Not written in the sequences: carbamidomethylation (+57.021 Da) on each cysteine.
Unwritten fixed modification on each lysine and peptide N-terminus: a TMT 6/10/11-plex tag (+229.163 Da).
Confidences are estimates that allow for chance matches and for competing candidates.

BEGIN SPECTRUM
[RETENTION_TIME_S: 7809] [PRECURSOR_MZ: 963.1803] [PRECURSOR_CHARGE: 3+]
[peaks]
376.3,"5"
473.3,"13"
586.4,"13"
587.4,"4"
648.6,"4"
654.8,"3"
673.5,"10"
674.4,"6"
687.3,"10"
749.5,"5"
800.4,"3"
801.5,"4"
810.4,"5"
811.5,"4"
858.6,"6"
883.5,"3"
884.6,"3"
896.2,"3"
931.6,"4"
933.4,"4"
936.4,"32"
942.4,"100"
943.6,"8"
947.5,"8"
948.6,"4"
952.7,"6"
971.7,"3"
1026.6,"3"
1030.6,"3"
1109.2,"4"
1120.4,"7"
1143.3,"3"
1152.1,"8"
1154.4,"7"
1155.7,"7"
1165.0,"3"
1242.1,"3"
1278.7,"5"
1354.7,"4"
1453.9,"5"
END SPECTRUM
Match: LEAQEM(ox)PSQLFTLGASEHSPLK
Confidence: 90%
PTMs: oxidation on M6; Elemental formula: C122[13C]8H209N29[15N]2O40S; Mass error: -0.4 ppm; Share of listed intensity explained: 30%; Backbone bonds with an ion: 11 of 21; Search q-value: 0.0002; Protein match: Nectin-2 (NECTIN2, Q92692); Residues: 415-436; Species: Homo sapiens; Measured neutral mass: 2886.519 Da; Order not fixed by the main ion series: L1-Q4, P7-L10, F11-L13, S16-E17, P20-L21
Assignments:
376.3 → y1
586.4 → y3
587.4 → y3 iso1
673.5 → y4
687.3 → b10++
749.5 → y12-H2O++
800.4 → b5
810.4 → y5
858.6 → b13-H2O++
896.2 → b14++
931.6 → b15++
947.5 → b6
948.6 → b6 iso1
1030.6 → b17-H2O++
1109.2 → y18++
1154.4 → y9
1354.7 → b10-H2O

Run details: The origin of the sample is Homo sapiens. The sample was digested using trypsin. Which instrument and fragmentation? Orbitrap Fusion and CID. MS2 resolution: low (0.5 m/z tolerance).